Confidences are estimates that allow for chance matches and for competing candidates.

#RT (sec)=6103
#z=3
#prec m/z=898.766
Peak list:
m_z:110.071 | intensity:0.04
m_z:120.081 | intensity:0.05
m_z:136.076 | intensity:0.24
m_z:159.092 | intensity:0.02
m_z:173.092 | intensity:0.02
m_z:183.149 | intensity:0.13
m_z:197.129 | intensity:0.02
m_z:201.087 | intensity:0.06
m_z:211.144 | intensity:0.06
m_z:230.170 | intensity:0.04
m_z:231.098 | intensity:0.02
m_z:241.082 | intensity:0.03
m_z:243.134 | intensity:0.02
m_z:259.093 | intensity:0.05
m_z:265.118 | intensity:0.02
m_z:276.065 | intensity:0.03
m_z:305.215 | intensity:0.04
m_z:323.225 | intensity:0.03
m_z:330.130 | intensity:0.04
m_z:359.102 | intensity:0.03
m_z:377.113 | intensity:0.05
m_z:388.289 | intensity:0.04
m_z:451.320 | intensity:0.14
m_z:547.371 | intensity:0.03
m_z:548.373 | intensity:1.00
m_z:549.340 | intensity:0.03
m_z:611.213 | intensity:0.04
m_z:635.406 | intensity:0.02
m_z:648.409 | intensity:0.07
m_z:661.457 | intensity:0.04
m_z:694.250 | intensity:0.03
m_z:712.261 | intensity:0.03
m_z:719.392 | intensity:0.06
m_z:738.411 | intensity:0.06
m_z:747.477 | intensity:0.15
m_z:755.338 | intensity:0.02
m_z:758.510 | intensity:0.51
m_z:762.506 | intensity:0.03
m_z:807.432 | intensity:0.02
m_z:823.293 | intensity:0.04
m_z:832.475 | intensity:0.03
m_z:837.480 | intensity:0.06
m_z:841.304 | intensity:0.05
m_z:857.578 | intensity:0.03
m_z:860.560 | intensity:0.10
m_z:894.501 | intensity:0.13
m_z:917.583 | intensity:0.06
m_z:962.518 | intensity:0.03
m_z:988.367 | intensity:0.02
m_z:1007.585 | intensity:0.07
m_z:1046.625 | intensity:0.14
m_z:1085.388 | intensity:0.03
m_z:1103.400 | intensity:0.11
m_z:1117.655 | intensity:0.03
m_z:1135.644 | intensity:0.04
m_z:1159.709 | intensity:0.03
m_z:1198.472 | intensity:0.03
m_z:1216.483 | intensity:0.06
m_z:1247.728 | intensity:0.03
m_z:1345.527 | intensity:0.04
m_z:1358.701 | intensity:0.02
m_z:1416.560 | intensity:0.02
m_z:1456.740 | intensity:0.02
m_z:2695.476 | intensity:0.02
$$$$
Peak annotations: Imm-F 120.081, Imm-Y 136.076, int AT 173.092, int PL-CO 183.149, int VP 197.129, int EA 201.087, int PL 211.144, int TE 231.098, int EE-H2O 241.082, int LE 243.134, int EE 259.093, int TY 265.118, b2+ 276.065, cleaved tag 305.215, int EAE 330.130, b3-H2O+ 359.102, b3+ 377.113, y1+ 451.320, y2+ 548.373, b5+ 611.213, y3+ 661.457, b6-H2O+ 694.250, b6+ 712.261, y4+ 758.510, b7-H2O+ 823.293, b7+ 841.304, y5+ 857.578, b8+ 988.367, b9-H2O+ 1085.388, b9+ 1103.400, b10-H2O+ 1198.472, b10+ 1216.483, b11+ 1345.527, b12+ 1416.560
Assignment: C[Carbamidomethyl]DTYATEFDLEAEEYVPLPK[TMTpro], probability 0.99
Intensity explained: 68% | Backbone bonds with an ion: 15 of 19 | Source protein: RuvB-like 1 (Ruvbl1, P60123) | Position in protein: 206-225 | Organism: Rattus norvegicus | Neutral mass: 2693.276 Da

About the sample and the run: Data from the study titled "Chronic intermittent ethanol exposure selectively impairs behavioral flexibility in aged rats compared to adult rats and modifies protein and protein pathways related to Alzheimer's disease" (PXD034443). The analysed material came from Rattus norvegicus. Sample details: material: hippocampus; time: young adult (8 weeks old at start); tmt mix: ethanol gavage and water gavage rats; fraction: 8. The protease used was trypsin. Acquired on Q Exactive HF.